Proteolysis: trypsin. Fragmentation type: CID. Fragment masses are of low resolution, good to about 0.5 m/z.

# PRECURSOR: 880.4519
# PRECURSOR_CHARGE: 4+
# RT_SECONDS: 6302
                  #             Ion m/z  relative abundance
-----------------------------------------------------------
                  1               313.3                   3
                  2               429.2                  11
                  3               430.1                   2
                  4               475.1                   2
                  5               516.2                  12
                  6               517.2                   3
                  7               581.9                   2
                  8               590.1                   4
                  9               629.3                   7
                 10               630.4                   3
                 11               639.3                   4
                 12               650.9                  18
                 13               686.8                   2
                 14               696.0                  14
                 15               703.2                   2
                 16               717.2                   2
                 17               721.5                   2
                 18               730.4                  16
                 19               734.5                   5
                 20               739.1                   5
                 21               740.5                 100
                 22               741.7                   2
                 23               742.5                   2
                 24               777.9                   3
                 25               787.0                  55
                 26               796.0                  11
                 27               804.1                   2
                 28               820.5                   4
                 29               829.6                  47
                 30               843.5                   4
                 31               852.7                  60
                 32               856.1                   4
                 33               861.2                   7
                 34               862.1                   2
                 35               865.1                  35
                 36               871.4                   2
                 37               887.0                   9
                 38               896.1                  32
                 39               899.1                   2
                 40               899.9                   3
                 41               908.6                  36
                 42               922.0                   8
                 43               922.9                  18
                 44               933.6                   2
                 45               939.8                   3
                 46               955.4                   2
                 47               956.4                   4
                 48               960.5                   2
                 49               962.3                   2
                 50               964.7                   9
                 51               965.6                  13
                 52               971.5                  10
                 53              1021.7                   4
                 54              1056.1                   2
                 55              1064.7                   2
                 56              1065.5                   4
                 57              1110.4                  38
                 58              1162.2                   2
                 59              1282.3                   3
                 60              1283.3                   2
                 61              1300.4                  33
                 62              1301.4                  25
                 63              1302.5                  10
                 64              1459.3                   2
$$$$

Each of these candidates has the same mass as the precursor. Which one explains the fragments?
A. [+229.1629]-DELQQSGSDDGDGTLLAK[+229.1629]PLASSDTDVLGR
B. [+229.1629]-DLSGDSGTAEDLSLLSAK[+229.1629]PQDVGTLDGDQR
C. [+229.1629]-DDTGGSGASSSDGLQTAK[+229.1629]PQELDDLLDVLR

B, that is, [+229.1629]-DLSGDSGTAEDLSLLSAK[+229.1629]PQDVGTLDGDQR. Per candidate, the matched b and y ions number 9 for A, 21 for B and 2 for C.

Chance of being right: 99%
Peak annotations: 590.1 y5, 1300.4 y12, 650.9 y12++, 865.1 y14++, 908.6 y15++, 964.7 y16++, 717.2 b5, 962.3 b8, 696.0 b12++, 796.0 b14++, 852.7 b15++, 896.1 b16++, 1110.4 b18++, 1282.3 y12-H2O, 829.6 y21+++ or y13++, 887.0 b16-H2O++ or y23+++, 922.9 b17-H2O++ or b17-NH3++, 1283.3 y12-H2O M+1, 1301.4 y12 M+1